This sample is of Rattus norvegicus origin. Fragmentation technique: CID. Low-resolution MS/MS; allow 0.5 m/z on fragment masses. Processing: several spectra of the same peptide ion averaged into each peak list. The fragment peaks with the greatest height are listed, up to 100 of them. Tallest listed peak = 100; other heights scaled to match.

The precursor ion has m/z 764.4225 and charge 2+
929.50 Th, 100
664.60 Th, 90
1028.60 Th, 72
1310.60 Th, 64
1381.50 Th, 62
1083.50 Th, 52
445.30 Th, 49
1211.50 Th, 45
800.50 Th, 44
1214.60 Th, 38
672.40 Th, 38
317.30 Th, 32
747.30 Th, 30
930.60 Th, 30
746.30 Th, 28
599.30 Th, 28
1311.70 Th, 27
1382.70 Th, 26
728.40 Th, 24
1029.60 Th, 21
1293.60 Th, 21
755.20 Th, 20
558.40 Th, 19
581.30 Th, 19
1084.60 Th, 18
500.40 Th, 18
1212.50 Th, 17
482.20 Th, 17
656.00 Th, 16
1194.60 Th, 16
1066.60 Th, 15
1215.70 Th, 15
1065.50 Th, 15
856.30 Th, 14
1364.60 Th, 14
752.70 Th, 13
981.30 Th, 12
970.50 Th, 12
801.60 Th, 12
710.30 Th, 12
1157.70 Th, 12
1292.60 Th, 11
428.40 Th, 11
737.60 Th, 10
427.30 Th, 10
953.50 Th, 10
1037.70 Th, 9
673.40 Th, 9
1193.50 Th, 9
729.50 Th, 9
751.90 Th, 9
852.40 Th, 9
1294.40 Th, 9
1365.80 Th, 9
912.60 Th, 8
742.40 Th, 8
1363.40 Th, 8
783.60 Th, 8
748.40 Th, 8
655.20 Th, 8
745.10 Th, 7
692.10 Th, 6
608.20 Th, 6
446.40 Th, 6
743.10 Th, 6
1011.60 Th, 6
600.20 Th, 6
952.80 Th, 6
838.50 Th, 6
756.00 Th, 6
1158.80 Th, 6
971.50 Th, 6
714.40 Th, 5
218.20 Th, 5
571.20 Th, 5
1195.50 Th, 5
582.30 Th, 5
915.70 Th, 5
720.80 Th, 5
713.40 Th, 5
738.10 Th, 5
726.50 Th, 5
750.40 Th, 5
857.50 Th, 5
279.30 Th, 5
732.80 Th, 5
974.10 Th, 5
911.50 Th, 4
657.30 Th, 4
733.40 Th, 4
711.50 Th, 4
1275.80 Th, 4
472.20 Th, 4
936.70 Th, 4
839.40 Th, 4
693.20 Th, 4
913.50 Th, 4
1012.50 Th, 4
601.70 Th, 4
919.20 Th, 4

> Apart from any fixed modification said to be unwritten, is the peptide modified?
None to report.

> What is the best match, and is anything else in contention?
* SLLGEVEQNLQVAK (confidence 99%)

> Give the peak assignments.
ion	m/z
y_8	929.50
y_12++	664.60
y_9	1028.60
b_12	1310.60
b_10	1083.50
y_4	445.30
b_11	1211.50
y_7	800.50
y_11	1214.60
y_6	672.40
y_3	317.30
y_8 isotope	930.60
b_6	599.30
b_12 isotope	1311.70
b_7	728.40
y_9 isotope	1029.60
b_12-NH3	1293.60
y_5	558.40
b_6-H2O	581.30
b_10 isotope	1084.60
b_5	500.40
b_11 isotope	1212.50
b_5-H2O	482.20
b_11-NH3	1194.60
b_10-NH3	1066.60
y_11 isotope	1215.70
b_10-H2O	1065.50
b_8	856.30
b_9	970.50
y_7 isotope	801.60
b_7-H2O	710.30
y_10	1157.70
b_12-H2O	1292.60
y_4-H2O	427.30
b_9-NH3	953.50
y_6 isotope	673.40
b_7 isotope	729.50
b_12-NH3 isotope	1294.40
y_4 isotope	446.40
y_9-NH3	1011.60
b_6 isotope	600.20
b_8-H2O	838.50
y_10 isotope	1158.80
b_9 isotope	971.50
y_2	218.20
b_11-NH3 isotope	1195.50
y_8-H2O	911.50
a_5	472.20
y_9-NH3 isotope	1012.50

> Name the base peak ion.
m/z 929.50, ion y_8, the last 8 residues (EQNLQVAK), charge 1+.

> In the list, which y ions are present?
y2, y3, y4, y5, y6, y7, y8, y9, y10, y11 and y12.